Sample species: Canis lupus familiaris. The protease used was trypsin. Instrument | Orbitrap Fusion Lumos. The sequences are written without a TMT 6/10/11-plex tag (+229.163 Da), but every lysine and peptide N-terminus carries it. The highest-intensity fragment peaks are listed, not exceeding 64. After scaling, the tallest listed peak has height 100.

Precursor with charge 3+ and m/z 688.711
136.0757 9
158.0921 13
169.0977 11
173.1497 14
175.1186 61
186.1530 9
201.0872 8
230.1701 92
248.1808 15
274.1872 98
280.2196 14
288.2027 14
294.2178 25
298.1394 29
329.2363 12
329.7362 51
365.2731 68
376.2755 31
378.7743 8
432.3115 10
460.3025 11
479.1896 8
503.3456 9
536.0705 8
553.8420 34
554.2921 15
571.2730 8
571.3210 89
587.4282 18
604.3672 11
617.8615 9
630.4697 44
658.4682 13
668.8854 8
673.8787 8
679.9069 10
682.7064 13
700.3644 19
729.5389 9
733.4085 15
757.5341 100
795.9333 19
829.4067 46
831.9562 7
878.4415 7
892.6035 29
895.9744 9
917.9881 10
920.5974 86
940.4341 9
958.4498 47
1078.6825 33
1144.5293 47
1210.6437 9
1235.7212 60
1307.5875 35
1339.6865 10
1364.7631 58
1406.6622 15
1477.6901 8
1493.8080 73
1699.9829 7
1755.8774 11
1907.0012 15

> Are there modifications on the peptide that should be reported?
Modifications to report: none.

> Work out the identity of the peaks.
136.0757 [Imm-Y], 158.0921 [y(1)-NH3+], 169.0977 [internal PA], 175.1186 [y(1)+], 201.0872 [internal AE], 230.1701 [cleaved tag], 274.1872 [y(2)+], 294.2178 [b(1)++], 298.1394 [internal EPA], 329.7362 [b(2)++], 479.1896 [internal YWE], 553.8420 [b(5)++], 554.2921 [y(5)-NH3+], 571.3210 [y(5)+], 587.4282 [b(1)+], 630.4697 [a(2)+], 658.4682 [b(2)+], 673.8787 [b(7)-H2O++], 682.7064 [p-H2O+++], 700.3644 [y(6)+], 729.5389 [a(3)+], 757.5341 [b(3)+], 795.9333 [b(9)++], 829.4067 [y(7)+], 892.6035 [a(4)+], 895.9744 [b(11)++], 920.5974 [b(4)+], 940.4341 [y(8)-H2O+], 958.4498 [y(8)+], 1144.5293 [y(9)+], 1235.7212 [b(6)+], 1307.5875 [y(10)+], 1364.7631 [b(7)+], 1406.6622 [y(11)+], 1477.6901 [y(12)+], 1493.8080 [b(8)+]

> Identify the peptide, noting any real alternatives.
1. KAVYWEEEPAEVR (firm, 99%)